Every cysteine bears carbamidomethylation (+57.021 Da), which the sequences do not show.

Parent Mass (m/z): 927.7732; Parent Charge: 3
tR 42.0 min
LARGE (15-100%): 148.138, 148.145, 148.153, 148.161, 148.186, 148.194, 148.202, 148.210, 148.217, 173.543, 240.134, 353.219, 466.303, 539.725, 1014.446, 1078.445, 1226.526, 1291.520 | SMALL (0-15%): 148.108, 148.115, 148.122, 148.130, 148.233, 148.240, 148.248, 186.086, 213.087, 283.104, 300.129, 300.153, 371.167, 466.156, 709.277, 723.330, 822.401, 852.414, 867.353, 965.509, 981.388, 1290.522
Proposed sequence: ANNAEPAALIIGELNPDPNSAEEM[Oxidation]ER (strong)
Molecular formula: C115H185N33O45S
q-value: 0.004
Observed mass: 2780.298 Da
Stretches of unproven order: A1-N2, E5-L9, I11-N15, P16-D17, S20-A21, E22-R26
Marked peaks:
b2+ 186.086
internal PAA 240.134
b3-NH3+ 283.104
b3+ 300.129
internal IGE 300.153
internal PAAL 353.219
b4+ 371.167
internal PAALI 466.303
y9++ 539.725
y5+ 709.277
b9+ 852.414
y7+ 867.353
b10+ 965.509
y8+ 981.388
y9-CH4SO+ 1014.446
y9+ 1078.445
y11-CH4SO+ 1226.526
y11+ 1290.522
y11+ 13C 1291.520

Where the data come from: Protein cleavage by trypsin. Recorded on Orbitrap Fusion.